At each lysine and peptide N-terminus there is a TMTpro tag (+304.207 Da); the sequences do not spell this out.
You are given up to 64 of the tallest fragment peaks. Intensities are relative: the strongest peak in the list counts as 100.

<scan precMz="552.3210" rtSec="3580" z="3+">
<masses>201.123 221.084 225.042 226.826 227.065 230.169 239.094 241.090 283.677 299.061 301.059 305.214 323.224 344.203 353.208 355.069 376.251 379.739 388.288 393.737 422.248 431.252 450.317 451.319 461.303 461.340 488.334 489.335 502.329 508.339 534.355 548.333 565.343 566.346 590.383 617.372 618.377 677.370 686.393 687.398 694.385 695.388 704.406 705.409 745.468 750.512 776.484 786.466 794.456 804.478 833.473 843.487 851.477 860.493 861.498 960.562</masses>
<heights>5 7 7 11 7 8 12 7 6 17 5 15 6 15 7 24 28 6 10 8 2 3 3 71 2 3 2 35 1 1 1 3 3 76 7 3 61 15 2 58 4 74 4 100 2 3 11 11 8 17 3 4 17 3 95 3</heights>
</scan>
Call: ALESVGVEDK (confidence 99%)
Modified residues: only the fixed ones | Monoisotopic mass: 1653.9434 Da | Error: -1.4 ppm | Matched intensity: 77% | Cleavages seen: 9 of 9 | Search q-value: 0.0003 | Species: Bdellovibrio bacteriovorus | Observed mass: 1653.941 Da | Order not fixed by the main ion series: none
Assigned peaks:
y2 2+ 283.677
cleaved tag 305.214
b1 376.251
y1 451.319
a2 461.340
b2 489.335
y2-H2O 548.333
y2 566.346
a3 590.383
b3 618.377
b4-H2O 687.398
y3 695.388
b4 705.409
a5 776.484
b5-H2O 786.466
y4 794.456
b5 804.478
y5-H2O 833.473
b6-H2O 843.487
y5 851.477
b6 861.498
b7 960.562

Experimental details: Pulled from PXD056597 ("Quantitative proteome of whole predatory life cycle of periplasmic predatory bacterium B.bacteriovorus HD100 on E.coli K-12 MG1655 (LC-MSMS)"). The sample analysed here came from Bdellovibrio bacteriovorus HD100. Sample details: strain: HD100 and K-12 MG1655; material: cell pellet; genotype: wild type; medium: Ca/HEPES buffer. Protein digestion was performed with trypsin. MS/MS acquired on Orbitrap Fusion Lumos.